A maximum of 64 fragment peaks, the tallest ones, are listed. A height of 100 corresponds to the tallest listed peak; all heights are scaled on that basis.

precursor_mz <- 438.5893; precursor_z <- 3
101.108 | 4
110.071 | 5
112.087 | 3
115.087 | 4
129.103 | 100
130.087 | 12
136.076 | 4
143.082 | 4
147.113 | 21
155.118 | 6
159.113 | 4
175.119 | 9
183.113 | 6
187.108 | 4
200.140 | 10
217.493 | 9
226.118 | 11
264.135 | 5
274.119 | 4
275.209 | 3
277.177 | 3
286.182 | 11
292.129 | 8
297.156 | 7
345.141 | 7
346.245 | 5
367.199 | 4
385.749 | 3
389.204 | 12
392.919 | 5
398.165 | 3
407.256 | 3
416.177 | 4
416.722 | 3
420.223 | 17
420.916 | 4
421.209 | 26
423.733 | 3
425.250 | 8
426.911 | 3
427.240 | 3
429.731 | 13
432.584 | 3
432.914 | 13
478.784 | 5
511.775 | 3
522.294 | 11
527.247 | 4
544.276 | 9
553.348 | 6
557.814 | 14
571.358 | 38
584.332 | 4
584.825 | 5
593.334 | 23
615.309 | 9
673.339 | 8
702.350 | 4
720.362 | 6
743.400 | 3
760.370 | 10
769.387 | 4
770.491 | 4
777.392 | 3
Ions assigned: 129.103 y1-H2O, 571.358 y5, 593.334 y12++, 147.113 y1, 557.814 y11++, 432.914 parent-NH3+++, 130.087 y1-NH3, 286.182 y5++, 522.294 y10++, 200.140 b2, 615.309 b7, 544.276 b6, 425.250 int(AKPQ), 345.141 int(ASGE), 297.156 int(PQA), 183.113 b2-NH3, 346.245 y3, 478.784 y9++, 584.825 y12-NH3++, 770.491 y7, 527.247 b6-NH3, 584.332 b12++, 101.108 a1, 275.209 y2, 432.584 parent-H2O+++, 385.749 y7++, 743.400 b8
Candidates, best first:
#1 KAASGEAKPQAKK (99%)
Elemental formula: C56H100N18O18; Calculated mass: 1312.7463 Da; Matched intensity: 60%; Precursor neutral mass: 1312.746 Da

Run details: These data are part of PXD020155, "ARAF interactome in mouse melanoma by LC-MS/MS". The material is from Mus musculus. Conditions of this sample: strain: NRAS-mutated mouse melanoma cells; material: cultured melanoma cells; medium: HAM F-12 with 10% fetal bovine serum; extract: anti-ARAF immunoprecipitation, on-bead tryptic digest. The proteins were cleaved with trypsin. How were the spectra acquired? On Q Exactive HF-X, using HCD.